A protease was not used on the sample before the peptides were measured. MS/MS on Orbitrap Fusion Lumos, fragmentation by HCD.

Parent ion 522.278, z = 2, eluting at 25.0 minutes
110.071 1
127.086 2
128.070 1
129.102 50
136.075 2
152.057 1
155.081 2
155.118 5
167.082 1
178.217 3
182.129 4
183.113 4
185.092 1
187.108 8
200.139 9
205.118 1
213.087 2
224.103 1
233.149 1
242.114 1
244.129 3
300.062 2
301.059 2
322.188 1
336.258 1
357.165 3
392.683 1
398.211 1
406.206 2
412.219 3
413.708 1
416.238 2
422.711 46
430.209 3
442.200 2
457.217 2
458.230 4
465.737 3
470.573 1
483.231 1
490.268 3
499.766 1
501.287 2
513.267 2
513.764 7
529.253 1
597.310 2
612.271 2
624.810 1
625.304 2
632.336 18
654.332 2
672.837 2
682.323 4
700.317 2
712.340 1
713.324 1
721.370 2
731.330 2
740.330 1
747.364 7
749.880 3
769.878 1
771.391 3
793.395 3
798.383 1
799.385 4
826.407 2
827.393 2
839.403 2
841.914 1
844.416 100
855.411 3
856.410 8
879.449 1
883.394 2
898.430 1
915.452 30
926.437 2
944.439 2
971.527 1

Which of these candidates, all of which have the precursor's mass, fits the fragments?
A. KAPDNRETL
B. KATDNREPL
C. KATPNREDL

A

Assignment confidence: secure
Labelled peaks:
182.13  b2-H2O
183.11  b2-NH3
185.09  internal-PD-CO
200.14  b2
213.09  internal-PD
233.15  y2
406.21  b7 2+
412.22  b4
413.71  y7-H2O 2+
422.71  y7 2+
458.23  y8 2+
483.23  internal-PDNR
513.27  parent-H2O 2+
513.76  parent-NH3 2+
612.27  internal-PDNRE
632.34  y5
713.32  internal-PDNRET
747.36  y6
793.40  b7-H2O
826.41  y7-H2O
827.39  y7-NH3
844.42  y7
898.43  y8-NH3
915.45  y8